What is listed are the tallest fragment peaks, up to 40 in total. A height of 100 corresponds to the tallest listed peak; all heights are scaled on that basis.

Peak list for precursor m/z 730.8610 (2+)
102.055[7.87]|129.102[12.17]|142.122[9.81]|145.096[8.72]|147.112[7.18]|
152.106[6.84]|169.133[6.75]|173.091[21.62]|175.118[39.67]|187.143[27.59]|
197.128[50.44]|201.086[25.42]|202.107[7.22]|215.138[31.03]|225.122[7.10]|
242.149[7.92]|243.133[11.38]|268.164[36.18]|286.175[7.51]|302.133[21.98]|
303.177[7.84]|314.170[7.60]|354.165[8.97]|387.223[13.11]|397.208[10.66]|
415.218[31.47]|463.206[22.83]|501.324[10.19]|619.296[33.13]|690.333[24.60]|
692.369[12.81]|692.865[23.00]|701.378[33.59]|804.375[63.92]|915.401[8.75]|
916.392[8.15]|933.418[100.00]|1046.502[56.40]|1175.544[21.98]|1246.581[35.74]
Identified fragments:
| m/z | ion |
|---|---|
| 175.12 | y1 |
| 303.18 | y2 |
| 463.21 | y3 |
| 619.30 | y4 |
| 690.33 | y5 |
| 804.38 | y6 |
| 933.42 | y7 |
| 1046.50 | y8 |
| 1175.54 | y9 |
| 1246.58 | y10 |
| 215.14 | b2 |
| 286.18 | b3 |
| 415.22 | b4 |
| 915.40 | y7-H2O |
| 916.39 | y7-NH3 |
| 197.13 | b2-H2O |
| 268.16 | b3-H2O |
| 397.21 | b4-H2O |
| 187.14 | a2 |
| 387.22 | a4 |
| 145.10 | int. TA-CO |
| 173.09 | int. TA |
| 201.09 | int. AE |
| 225.12 | int. EI-H2O |
| 243.13 | int. EI |
| 302.13 | int. TAE |
| 314.17 | int. AEI |
| 102.06 | imm(E) |
Peptide candidates:
- LTAEIENAK[Formyl]C[Carbamidomethyl]QR | 90%
Mods: formylation on K9 and carbamidomethylation on C10
Explained intensity: 84%
Bond coverage: 10 of 11
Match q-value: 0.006
Source protein: Keratin, type II cuticular Hb5 (Krt85, Q9Z2T6)
Location: 349-360
Measured neutral mass: 1459.707 Da
Stretches of unproven order: L1-T2

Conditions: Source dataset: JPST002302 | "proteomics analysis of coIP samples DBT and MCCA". This one is from Mus musculus. The protease here was trypsin. MS instrument: Q Exactive | fragmentation: HCD.